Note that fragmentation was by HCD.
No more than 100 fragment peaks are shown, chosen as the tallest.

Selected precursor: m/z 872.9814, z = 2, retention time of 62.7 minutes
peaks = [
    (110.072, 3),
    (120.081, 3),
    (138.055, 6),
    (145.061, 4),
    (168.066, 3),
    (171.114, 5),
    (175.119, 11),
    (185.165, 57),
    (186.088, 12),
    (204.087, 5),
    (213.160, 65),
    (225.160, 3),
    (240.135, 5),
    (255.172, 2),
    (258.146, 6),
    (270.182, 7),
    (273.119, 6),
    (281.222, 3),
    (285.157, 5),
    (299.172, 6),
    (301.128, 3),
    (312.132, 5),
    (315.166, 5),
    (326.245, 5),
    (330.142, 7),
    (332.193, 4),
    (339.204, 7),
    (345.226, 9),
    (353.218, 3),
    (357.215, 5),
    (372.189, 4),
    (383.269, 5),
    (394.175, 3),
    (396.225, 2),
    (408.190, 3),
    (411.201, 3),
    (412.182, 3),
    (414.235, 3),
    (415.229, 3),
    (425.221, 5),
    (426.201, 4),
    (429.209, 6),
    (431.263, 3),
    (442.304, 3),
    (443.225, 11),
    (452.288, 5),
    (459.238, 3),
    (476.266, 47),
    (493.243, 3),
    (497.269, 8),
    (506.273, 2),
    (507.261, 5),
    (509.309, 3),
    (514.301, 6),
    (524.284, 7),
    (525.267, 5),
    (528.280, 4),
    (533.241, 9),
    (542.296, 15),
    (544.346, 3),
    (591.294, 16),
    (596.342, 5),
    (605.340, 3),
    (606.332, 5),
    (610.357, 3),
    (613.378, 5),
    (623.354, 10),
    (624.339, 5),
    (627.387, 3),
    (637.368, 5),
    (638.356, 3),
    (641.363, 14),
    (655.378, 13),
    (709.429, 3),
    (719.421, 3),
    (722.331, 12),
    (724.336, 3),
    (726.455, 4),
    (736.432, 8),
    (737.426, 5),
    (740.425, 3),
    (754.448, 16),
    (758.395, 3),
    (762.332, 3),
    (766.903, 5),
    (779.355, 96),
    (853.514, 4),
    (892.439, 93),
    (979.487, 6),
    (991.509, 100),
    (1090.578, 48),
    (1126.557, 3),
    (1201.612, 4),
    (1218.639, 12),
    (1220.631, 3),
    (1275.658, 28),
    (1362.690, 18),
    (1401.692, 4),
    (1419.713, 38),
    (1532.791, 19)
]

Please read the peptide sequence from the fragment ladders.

In neutral form, the 2+ precursor at m/z 872.9814 has a mass of 1743.948 Da.

y series, read from the C-terminus, starting from water plus a proton (19.018):
y1 175.119: +156.101 = R
y3 345.226: +170.107 = a gap (could be A + V, or G + L/I, in either order)
y4 476.266: +131.040 = M
y5 591.294: +115.028 = D
y6 722.331: +131.037 = M
y7 779.355: +57.024 = G
y8 892.439: +113.084 = L/I
y9 991.509: +99.070 = V
y10 1090.578: +99.069 = V
y11 1218.639: +128.061 = Q
y12 1275.658: +57.019 = G
y13 1362.690: +87.032 = S
y14 1419.713: +57.023 = G
y15 1532.791: +113.078 = L/I
From: last y ion; to: whole peptide (MH+); difference: 212.16 = a gap (could be L/I + V, in either order)

b ions in order from the N-terminus, measured from a proton (1.007):
b2 213.160: +212.153 = a gap (could be L/I + V, in either order)
b3 326.245: +113.085 = L/I
b4 383.269: +57.024 = G
b 655.378: +272.109 = a stretch that the mass alone does not identify
b 754.448: +99.070 = V
b 853.514: +99.066 = V

These steps get as far as [212.153 Da]LGSGQVVLGMDM[170.107 Da]R, leaving the gaps open. L is written for L/I.

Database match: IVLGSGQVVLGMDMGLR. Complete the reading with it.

IV weighs 212.152, for the gap of 212.153.
GL weighs 170.106, for the gap of 170.107.
Total: 1743.938 Da calculated, 1743.948 Da from the precursor.

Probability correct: 99%
Peak annotations:
int(GS): 145.061
int(LG): 171.114
y1+: 175.119
a2+: 185.165
int(GQ): 186.088
b2+: 213.160
int(LGS-H2O): 240.135
int(LGS): 258.146
int(VLG): 270.182
int(SGQ): 273.119
int(GQV): 285.157
int(LGSG): 315.166
b3+: 326.245
int(GSGQ): 330.142
y3+: 345.226
int(VLGS): 357.215
int(SGQV): 372.189
b4+: 383.269
b5-H2O+: 452.288
y4-NH3+: 459.238
y4+: 476.266
b6-H2O+: 509.309
y5+: 591.294
a7+: 627.387
b7-H2O+: 637.368
b7-NH3+: 638.356
b7+: 655.378
y6+: 722.331
a8+: 726.455
b8-H2O+: 736.432
b8-NH3+: 737.426
b8+: 754.448
y15-NH3++: 758.395
y7-NH3+: 762.332
y15++: 766.903
y7+: 779.355
b9+: 853.514
y8+: 892.439
y9+: 991.509
y10+: 1090.578
y11-NH3+: 1201.612
y11+: 1218.639
y12+: 1275.658
y13+: 1362.690
y14-H2O+: 1401.692
y14+: 1419.713
y15+: 1532.791